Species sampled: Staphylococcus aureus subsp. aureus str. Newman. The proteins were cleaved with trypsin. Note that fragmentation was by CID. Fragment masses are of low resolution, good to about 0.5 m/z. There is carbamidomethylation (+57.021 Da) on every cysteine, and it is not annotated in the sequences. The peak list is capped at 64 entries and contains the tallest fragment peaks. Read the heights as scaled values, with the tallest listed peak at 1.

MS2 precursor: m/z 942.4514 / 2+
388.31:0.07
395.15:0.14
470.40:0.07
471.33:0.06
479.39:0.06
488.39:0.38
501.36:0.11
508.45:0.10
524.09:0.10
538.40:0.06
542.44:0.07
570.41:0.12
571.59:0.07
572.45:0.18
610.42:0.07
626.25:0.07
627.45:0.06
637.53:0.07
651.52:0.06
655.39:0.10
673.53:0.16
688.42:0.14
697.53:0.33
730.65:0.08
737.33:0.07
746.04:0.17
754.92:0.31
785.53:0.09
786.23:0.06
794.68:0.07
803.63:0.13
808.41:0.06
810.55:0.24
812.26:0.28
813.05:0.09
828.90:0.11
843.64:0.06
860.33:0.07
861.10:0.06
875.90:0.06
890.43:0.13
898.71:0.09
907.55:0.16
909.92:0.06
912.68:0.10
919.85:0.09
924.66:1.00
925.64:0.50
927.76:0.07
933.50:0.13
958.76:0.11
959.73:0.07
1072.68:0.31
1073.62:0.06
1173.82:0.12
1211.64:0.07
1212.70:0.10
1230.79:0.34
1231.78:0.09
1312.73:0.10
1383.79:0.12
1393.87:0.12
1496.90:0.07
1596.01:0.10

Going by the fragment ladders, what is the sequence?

The uncharged mass of the precursor at m/z 942.4514 (2+) is 1882.888 Da.

y series, C-terminal end first, starting from the mass of water plus a proton (19.018):
y ion 388.31: +369.29 = a stretch that the mass alone does not identify
y ion 501.36: +113.05 = L/I
y ion 572.45: +71.09 = A
y ion 673.53: +101.08 = T
y ion 810.55: +137.02 = H
y ion 925.64: +115.09 = D
y ion 1072.68: +147.04 = F
y ion 1173.82: +101.14 = T
y ion 1230.79: +56.97 = G
y ion 1393.87: +163.08 = Y
Step from the last y ion to MH+: 490.03 = a stretch that the mass alone does not identify

b series, N-terminal residue first, counted from a proton (1.007):
b ion 1211.64: +1210.63 = a stretch that the mass alone does not identify
b ion 1312.73: +101.09 = T
b ion 1383.79: +71.06 = A
b ion 1496.90: +113.11 = L/I
b ion 1596.01: +99.11 = V
Beyond the last b ion, up to the whole peptide (MH+, less water): 269.87 = a mass that would fit N + R

From these steps alone: <gap 490.03>YGTFDHTALV<gap 269.87>. Each L may be isoleucine.

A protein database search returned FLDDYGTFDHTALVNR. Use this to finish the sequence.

490.03 Da is FLDD, whose residues add up to 490.206.
269.87 Da is NR, whose residues add up to 270.144.
The peptide's calculated mass is 1882.885 Da.

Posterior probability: 0.99
Interpreted peaks:
y3	388.31
y4	501.36
y5	572.45
y6	673.53
y12-H2O++	688.42
y12++	697.53
y13-H2O++	746.04
y13++	754.92
y14-H2O++	803.63
y7	810.55
y8-H2O	907.55
y8	925.64
p-H2O++	933.50
y9	1072.68
y9 M+1	1073.62
y10	1173.82
b10	1211.64
y11-H2O	1212.70
y11	1230.79
y11 M+1	1231.78
b11	1312.73
b12	1383.79
y12	1393.87
b13	1496.90
b14	1596.01